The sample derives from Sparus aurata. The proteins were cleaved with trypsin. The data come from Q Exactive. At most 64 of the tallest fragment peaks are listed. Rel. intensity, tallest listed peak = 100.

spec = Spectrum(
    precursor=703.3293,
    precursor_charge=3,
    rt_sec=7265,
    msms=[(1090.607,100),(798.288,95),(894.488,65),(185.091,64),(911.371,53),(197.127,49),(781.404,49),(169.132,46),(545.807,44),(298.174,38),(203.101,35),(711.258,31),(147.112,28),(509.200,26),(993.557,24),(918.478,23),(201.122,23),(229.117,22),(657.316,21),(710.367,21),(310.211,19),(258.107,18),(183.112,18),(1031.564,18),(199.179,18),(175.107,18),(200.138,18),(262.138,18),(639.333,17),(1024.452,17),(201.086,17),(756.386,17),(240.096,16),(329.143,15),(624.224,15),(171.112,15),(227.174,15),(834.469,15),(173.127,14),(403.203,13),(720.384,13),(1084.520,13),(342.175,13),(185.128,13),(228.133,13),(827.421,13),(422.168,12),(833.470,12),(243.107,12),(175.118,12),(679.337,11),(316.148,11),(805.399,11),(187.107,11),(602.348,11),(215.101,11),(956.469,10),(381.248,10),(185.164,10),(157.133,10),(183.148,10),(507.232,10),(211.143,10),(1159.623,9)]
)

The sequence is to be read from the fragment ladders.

Since the precursor at m/z 703.3293 has charge 3+, its neutral mass is 2106.966 Da.

y series read C-terminus first; origin at water plus a proton (19.018):
y1 147.112: +128.094 = K
y2 262.138: +115.026 = D
y3 422.168: +160.030 = C(+57.02)
y4 509.200: +87.032 = S
y5 624.224: +115.024 = D
y6 711.258: +87.034 = S
y7 798.288: +87.030 = S
y8 911.371: +113.083 = L/I
y9 1024.452: +113.081 = L/I
Gap from the last y ion to MH+: 1083.52 = a stretch that the mass alone does not identify

b ions: N-terminus first, starting mass one proton (1.007):
b2 201.122: +200.115 = a gap consistent with L/I + S, or T + V
b3 316.148: +115.026 = D
b(n) 657.316: +341.168 = a stretch that the mass alone does not identify
b(n) 756.386: +99.070 = V
b(n) 827.421: +71.035 = A
b(n) 956.469: +129.048 = E
b(n) 1084.520: +128.051 = Q

So far the sequence reads <gap 200.115>D<gap 341.168>VAEQLLSSDSC(+57.02)DK, with masses in place of the unread parts. L is written for L/I.

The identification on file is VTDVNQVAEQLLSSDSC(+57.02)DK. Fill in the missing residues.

The gap of 200.115 is VT, calculated 200.116.
The gap of 341.168 is VNQ, calculated 341.170.
Peptide mass: 2106.974 Da (calculated).

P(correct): 99%
What each peak is:
147.112	y1
173.127	a2
183.112	b2-H2O
201.122	b2
262.138	y2
316.148	b3
329.143	int DVN
342.175	int VNQ
422.168	y3
509.200	y4
624.224	y5
657.316	b6
711.258	y6
756.386	b7
798.288	y7
827.421	b8
911.371	y8
956.469	b9
1024.452	y9
1084.520	b10
Apparently also in the isolation window: TTLPVIAATYLDK (2+, m/z 703.40): b2 203.101, y5 639.333, y6 710.367, y7 781.404, y8 894.488, y9 993.557, b10 1031.564, y10 1090.607